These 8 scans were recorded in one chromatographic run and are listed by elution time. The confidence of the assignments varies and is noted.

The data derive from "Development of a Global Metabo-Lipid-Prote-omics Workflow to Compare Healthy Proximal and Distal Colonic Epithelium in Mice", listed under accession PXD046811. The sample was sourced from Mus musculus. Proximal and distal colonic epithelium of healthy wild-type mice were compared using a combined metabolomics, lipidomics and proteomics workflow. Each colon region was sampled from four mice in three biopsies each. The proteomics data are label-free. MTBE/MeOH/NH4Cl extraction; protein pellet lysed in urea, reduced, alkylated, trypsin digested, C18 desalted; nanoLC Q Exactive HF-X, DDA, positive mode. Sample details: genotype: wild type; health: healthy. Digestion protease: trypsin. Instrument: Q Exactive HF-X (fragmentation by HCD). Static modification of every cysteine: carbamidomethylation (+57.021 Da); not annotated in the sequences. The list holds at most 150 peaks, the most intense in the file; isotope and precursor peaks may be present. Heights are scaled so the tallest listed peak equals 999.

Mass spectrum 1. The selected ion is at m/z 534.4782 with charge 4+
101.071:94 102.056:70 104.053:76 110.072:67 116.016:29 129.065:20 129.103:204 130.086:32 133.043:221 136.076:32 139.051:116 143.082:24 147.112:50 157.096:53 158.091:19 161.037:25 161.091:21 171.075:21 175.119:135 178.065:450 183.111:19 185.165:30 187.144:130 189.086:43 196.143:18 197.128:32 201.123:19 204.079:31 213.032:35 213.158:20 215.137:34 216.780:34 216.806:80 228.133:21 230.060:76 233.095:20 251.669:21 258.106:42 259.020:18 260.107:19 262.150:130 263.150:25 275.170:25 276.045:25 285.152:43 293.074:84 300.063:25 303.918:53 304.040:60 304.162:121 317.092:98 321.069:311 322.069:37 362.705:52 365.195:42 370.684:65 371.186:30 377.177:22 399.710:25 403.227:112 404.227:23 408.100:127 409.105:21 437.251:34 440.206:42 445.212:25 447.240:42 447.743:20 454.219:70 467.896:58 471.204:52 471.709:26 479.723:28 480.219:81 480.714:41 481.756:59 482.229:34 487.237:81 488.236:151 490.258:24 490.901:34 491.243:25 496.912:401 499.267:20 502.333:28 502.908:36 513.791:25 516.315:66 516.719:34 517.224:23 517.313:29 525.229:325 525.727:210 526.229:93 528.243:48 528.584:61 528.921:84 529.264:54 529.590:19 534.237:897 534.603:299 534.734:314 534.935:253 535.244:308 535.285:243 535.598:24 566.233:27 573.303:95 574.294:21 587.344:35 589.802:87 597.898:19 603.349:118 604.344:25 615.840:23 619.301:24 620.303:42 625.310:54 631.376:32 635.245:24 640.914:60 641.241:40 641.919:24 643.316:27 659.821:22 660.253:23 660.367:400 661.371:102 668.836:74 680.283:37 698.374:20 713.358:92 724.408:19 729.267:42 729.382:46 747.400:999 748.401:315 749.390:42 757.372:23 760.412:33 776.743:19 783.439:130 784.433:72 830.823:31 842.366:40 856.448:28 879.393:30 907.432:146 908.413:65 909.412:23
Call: no confident match
Neutral mass: 2133.884 Da

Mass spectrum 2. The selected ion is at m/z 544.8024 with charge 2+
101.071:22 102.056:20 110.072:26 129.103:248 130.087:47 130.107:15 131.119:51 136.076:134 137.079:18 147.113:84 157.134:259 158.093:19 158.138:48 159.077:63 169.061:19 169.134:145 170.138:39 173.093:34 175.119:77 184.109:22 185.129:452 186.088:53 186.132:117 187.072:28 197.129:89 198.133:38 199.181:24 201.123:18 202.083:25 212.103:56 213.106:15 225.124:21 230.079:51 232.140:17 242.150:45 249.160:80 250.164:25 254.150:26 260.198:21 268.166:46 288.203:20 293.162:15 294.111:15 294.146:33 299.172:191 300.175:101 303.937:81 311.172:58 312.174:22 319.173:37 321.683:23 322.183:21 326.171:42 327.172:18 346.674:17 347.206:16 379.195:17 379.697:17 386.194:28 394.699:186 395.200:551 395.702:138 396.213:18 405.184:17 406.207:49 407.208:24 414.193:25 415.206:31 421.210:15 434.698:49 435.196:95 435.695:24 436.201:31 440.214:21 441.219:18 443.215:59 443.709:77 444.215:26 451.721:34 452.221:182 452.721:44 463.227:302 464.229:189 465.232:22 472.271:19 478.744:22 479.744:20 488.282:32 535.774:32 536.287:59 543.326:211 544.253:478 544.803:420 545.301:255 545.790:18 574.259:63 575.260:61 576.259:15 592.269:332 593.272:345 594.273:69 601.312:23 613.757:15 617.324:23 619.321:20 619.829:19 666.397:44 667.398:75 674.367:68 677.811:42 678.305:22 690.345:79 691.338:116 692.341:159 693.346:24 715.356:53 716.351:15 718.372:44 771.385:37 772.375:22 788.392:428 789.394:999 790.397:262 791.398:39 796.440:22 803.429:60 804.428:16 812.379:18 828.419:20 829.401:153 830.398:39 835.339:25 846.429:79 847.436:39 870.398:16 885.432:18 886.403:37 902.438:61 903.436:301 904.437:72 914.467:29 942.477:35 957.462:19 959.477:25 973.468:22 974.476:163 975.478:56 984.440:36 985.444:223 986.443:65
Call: RLAMENNIK - tentative
Neutral mass: 1087.590 Da
Fragment ions: 147.113 [y(1)] | 260.198 [y(2)] | 488.282 [y(4)] | 617.324 [y(5)] | 472.271 [b(4)] | 601.312 [b(5)] | 715.356 [b(6)] | 829.401 [b(7)] | 415.206 [b(7)^2+] | 942.477 [b(8)] | 129.103 [y(1)-18] | 130.087 [y(1)-17] | 914.467 [y(8)-18] | 812.379 [b(7)-17] | 463.227 [b(8)-17^2+] | 536.287 [precursor-17^2+] | 544.803 [precursor^2+] | 102.056 [imm E] | 130.107 [y(1)-18 13C] | 545.301 [precursor^2+ 13C] | 830.398 [b(7) 13C]
Probable second peptide in the scan: IANPVEGSSGR [z=2] - 175.119 [y(1)] | 185.129 [b(2)] | 232.140 [y(2)] | 299.172 [b(3)] | 319.173 [y(3)] | 406.207 [y(4)] | 592.269 [y(6)] | 691.338 [y(7)] | 788.392 [y(8)] | 902.438 [y(9)] | 973.468 [y(10)]

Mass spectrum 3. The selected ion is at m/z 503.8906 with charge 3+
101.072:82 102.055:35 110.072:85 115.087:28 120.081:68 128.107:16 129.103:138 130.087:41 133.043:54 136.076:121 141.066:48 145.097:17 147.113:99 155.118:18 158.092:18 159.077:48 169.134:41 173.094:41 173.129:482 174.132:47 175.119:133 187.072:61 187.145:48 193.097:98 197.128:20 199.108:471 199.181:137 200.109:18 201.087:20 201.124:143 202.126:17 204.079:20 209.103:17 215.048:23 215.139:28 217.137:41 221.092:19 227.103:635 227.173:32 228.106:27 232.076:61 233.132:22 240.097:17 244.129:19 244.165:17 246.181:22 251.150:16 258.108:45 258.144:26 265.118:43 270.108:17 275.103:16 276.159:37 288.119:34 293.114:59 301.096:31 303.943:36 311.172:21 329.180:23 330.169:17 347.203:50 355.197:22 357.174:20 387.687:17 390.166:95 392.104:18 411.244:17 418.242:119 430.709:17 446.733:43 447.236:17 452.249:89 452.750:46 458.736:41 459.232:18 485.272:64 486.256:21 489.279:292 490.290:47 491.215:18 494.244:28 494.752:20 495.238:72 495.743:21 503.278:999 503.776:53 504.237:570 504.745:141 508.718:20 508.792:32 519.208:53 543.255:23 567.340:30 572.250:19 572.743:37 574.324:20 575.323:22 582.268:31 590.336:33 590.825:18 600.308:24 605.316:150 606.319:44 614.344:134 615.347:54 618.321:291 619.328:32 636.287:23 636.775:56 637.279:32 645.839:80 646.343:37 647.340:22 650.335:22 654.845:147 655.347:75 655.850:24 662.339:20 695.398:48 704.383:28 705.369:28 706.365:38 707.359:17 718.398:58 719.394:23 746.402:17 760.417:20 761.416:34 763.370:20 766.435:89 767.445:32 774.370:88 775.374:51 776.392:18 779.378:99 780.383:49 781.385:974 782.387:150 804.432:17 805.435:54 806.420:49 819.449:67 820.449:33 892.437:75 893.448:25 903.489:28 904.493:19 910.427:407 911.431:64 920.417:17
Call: no confident match
Neutral mass: 1508.650 Da
A peptide near this m/z would explain some peaks: ADTIDTIEK [z=2] - 147.113 [y(1)] | 187.072 [b(2)] | 288.119 [b(3)] | 490.290 [y(4)] | 605.316 [y(5)] | 718.398 [y(6)] | 819.449 [y(7)]

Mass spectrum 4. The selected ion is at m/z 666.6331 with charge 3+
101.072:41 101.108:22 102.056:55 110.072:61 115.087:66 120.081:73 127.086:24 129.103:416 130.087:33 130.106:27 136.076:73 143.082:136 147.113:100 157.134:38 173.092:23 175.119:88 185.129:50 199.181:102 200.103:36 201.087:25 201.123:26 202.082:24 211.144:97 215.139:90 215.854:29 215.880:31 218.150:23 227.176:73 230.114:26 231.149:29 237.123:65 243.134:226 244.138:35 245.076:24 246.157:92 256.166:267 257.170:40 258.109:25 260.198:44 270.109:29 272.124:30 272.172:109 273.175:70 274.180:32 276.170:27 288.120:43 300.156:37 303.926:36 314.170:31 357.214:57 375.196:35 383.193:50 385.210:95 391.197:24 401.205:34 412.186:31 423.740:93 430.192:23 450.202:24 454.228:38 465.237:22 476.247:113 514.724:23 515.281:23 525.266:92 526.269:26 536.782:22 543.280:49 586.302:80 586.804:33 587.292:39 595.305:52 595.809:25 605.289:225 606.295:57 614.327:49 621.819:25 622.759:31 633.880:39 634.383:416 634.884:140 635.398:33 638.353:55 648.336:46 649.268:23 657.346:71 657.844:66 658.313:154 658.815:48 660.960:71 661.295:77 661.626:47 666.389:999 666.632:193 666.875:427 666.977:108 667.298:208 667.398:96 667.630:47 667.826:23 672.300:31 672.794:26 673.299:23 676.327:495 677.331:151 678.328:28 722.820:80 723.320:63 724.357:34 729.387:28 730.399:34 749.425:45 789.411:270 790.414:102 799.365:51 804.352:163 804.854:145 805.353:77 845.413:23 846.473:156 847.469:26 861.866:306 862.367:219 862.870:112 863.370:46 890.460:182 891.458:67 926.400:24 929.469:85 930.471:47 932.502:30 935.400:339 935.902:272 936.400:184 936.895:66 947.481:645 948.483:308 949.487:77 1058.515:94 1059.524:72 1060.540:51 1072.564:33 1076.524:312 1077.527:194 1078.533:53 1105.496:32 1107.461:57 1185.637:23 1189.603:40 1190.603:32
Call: KFDYTVSEENYMCRR - good
Modifications: only the fixed ones
Precursor mass error: +0.2 ppm
Bonds covered: 9 of 14
Protein match: Glucosamine 6-phosphate N-acetyltransferase (Gnpnat1, Q9JK38)
Neutral mass: 1996.877 Da
Fragment ions: 175.119 [y(1)] | 450.202 [y(6)^2+] | 514.724 [y(7)^2+] | 622.759 [y(9)^2+] | 672.300 [y(10)^2+] | 722.820 [y(11)^2+] | 804.352 [y(12)^2+] | 861.866 [y(13)^2+] | 935.400 [y(14)^2+] | 276.170 [b(2)] | 391.197 [b(3)] | 926.400 [y(14)-18^2+] | 101.108 [a(1)] | 660.960 [precursor-17^3+] | 666.632 [precursor^3+] | 102.056 [imm E] | 120.081 [imm F] | 136.076 [imm Y] | 661.295 [precursor-17^3+ 13C] | 661.626 [precursor-17^3+ 13C2] | 723.320 [y(11)^2+ 13C] | 804.854 [y(12)^2+ 13C] | 805.353 [y(12)^2+ 13C2] | 862.367 [y(13)^2+ 13C] | 862.870 [y(13)^2+ 13C2] | 863.370 [y(13)^2+ 13C3] | 935.902 [y(14)^2+ 13C] | 936.400 [y(14)^2+ 13C2] | 936.895 [y(14)^2+ 13C3]
Probable second peptide in the scan: AALEGTLAETEAR [z=2] - 143.082 [b(2)] | 246.157 [y(2)] | 256.166 [b(3)] | 375.196 [y(3)] | 385.210 [b(4)] | 476.247 [y(4)] | 543.280 [b(6)] | 605.289 [y(5)] | 676.327 [y(6)] | 789.411 [y(7)] | 890.460 [y(8)] | 947.481 [y(9)] | 1076.524 [y(10)] | 1189.603 [y(11)]

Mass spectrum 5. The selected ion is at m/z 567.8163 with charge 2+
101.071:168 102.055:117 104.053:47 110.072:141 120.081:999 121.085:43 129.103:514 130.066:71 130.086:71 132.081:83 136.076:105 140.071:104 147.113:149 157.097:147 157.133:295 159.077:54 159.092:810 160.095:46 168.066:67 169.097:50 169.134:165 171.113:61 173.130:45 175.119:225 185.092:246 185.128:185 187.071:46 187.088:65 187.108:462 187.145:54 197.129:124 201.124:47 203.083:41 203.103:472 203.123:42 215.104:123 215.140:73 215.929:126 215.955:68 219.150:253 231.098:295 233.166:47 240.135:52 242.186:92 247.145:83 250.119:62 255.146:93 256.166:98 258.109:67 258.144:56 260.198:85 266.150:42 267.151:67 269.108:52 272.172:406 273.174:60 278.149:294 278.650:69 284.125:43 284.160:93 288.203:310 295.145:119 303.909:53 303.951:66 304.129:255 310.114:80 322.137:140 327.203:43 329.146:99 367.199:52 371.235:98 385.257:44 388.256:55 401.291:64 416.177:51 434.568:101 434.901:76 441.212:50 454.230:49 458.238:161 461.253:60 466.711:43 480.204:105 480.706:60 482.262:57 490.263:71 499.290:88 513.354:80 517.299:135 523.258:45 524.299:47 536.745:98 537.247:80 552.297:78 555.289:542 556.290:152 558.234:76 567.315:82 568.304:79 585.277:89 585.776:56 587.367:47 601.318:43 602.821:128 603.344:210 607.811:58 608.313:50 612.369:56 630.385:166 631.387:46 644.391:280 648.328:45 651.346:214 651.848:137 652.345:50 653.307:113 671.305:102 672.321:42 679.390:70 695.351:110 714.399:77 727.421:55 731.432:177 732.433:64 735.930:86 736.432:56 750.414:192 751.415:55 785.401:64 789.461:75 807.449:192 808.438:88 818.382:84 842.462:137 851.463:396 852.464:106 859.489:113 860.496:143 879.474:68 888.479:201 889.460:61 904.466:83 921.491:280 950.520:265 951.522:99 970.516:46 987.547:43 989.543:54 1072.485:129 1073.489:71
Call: SPVTFLSDLR - good
Modifications: none
Precursor mass error: +8.8 ppm
Bonds covered: 8 of 9
Protein match: CCR4-NOT transcription complex subunit 1 (Cnot1, Q6ZQ08)
Neutral mass: 1133.618 Da
Fragment ions: 175.119 [y(1)] | 288.203 [y(2)] | 490.263 [y(4)] | 603.344 [y(5)] | 750.414 [y(6)] | 851.463 [y(7)] | 950.520 [y(8)] | 524.299 [y(9)^2+] | 185.092 [b(2)] | 284.160 [b(3)] | 266.150 [b(3)-18] | 367.199 [b(4)-18] | 157.097 [a(2)] | 256.166 [a(3)] | 120.081 [imm F] | 121.085 [imm F 13C] | 751.415 [y(6) 13C] | 852.464 [y(7) 13C] | 951.522 [y(8) 13C]

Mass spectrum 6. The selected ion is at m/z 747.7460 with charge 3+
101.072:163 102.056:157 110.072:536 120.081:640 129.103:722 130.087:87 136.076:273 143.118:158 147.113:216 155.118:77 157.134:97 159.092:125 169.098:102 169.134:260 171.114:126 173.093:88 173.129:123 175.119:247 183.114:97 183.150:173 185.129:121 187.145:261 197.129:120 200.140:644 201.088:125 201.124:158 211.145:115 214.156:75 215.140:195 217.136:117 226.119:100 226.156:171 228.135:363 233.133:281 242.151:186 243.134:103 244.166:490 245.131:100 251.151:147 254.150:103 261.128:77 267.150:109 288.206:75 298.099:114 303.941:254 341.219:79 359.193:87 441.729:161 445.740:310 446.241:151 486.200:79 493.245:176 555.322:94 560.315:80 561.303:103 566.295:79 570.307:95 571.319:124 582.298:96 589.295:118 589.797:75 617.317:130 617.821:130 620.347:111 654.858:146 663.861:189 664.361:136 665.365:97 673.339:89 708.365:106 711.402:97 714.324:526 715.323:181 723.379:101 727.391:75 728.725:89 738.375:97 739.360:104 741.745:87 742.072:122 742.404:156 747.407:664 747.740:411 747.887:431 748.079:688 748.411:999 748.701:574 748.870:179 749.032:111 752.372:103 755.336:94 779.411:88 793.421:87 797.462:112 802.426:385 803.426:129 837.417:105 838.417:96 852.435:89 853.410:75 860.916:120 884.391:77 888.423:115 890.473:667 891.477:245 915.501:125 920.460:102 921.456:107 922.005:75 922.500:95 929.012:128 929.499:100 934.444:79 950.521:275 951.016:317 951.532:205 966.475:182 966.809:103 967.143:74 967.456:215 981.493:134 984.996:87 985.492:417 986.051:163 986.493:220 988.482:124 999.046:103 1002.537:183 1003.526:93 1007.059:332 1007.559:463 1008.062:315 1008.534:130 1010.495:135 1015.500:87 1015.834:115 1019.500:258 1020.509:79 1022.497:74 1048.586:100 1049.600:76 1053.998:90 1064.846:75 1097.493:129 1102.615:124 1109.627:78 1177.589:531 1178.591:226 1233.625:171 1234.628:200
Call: LKAQQEVLQALEPQVDYLR - speculative / RSEVVILFSAHSLPMSVVNR - speculative
The evidence is split between these peptides.
Neutral mass: 2240.216 Da
Fragment ions (first sequence): 175.119 [y(1)] | 288.206 [y(2)] | 566.295 [y(4)] | 793.421 [y(6)] | 890.473 [y(7)] | 445.740 [y(7)^2+] | 1019.500 [y(8)] | 797.462 [b(7)] | 1109.627 [b(10)] | 555.322 [b(10)^2+] | 741.745 [precursor-18^3+] | 101.072 [imm Q] | 102.056 [imm E] | 136.076 [imm Y] | 446.241 [y(7)^2+ 13C] | 891.477 [y(7) 13C] | 1020.509 [y(8) 13C]

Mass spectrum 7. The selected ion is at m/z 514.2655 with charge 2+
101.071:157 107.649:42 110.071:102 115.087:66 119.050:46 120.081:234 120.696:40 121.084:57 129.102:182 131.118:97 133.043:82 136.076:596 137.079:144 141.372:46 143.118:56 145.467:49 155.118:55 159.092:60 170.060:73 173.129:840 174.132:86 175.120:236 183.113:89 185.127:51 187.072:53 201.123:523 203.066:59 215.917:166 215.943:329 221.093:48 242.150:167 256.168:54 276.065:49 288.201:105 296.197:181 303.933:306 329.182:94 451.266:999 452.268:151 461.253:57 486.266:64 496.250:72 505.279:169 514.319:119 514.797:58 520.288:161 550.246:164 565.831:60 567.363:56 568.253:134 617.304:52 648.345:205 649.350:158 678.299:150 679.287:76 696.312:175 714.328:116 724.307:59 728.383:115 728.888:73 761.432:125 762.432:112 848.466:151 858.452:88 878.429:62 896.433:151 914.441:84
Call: ISYNDFLR - tentative
Neutral mass: 1026.516 Da
Fragment ions: 175.120 [y(1)] | 288.201 [y(2)] | 914.441 [y(7)] | 201.123 [b(2)] | 896.433 [y(7)-18] | 183.113 [b(2)-18] | 173.129 [a(2)] | 120.081 [imm F] | 136.076 [imm Y] | 121.084 [imm F 13C] | 137.079 [imm Y 13C] | 174.132 [a(2) 13C]

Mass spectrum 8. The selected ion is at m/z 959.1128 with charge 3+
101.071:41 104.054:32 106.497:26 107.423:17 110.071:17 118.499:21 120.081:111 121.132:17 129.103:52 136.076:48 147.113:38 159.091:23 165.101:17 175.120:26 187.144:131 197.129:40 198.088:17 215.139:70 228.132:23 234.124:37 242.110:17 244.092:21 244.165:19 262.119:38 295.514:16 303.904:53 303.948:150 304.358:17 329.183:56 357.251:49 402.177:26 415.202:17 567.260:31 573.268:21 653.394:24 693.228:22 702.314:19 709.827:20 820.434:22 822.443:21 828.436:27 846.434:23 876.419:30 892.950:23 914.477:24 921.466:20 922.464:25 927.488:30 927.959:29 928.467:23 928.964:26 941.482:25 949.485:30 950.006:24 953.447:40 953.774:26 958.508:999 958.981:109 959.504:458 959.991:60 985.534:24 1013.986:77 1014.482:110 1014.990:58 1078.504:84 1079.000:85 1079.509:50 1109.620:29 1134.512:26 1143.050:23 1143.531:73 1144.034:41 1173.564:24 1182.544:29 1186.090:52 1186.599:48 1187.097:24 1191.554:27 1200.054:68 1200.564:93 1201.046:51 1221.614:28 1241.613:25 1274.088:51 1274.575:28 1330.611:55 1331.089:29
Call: unassigned
Neutral mass: 2874.317 Da